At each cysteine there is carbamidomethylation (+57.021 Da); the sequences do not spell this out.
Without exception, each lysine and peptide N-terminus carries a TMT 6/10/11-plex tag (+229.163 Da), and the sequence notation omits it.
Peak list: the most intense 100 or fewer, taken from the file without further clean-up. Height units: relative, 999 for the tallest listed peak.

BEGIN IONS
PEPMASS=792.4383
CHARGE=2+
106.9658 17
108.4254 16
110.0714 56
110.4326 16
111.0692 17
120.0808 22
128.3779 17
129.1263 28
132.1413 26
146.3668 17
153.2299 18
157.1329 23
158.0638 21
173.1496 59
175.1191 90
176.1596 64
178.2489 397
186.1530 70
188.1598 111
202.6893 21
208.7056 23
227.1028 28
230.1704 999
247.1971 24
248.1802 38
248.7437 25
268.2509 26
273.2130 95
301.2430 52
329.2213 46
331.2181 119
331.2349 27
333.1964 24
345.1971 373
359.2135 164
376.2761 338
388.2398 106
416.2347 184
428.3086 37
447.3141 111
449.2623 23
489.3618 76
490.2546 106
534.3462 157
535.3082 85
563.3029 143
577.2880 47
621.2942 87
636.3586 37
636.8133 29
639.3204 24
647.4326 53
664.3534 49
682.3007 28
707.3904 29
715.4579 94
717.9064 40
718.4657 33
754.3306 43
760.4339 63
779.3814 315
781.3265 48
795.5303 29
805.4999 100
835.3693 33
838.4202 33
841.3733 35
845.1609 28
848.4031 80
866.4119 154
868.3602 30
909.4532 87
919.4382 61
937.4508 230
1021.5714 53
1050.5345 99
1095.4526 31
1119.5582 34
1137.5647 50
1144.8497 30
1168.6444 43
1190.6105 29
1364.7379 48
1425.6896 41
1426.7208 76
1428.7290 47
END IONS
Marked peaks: 120.0808 -> F immonium, 129.1263 -> reporter ion, 230.1704 -> whole tag, 345.1971 -> b1, 376.2761 -> y1, 388.2398 -> a2, 416.2347 -> b2, 447.3141 -> y2, 534.3462 -> y3, 535.3082 -> a3, 563.3029 -> b3, 636.3586 -> a4, 647.4326 -> y4, 664.3534 -> b4, 718.4657 -> y5, 779.3814 -> b5, 805.4999 -> y6, 838.4202 -> a6, 848.4031 -> b6-H2O, 866.4119 -> b6, 909.4532 -> a7, 919.4382 -> b7-H2O, 937.4508 -> b7, 1021.5714 -> y8, 1050.5345 -> b8, 1119.5582 -> b9-H2O, 1137.5647 -> b9, 1168.6444 -> y9
Best hit: DAFTDSAISAK
Match confidence: confident, 99%
Mods: only the fixed ones | Formula: C64[13C]8H116N14[15N]2O23 | Mass error: +0.8 ppm | Protein match: Ataxin-2 (ATXN2, Q99700) | Taxon: Homo sapiens | Observed mass: 1582.862 Da

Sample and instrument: Sampled organism(s): Homo sapiens. Sample details: material: secretome (cell culture supernatant). Digestion was done with trypsin. Acquisition was done on Q Exactive.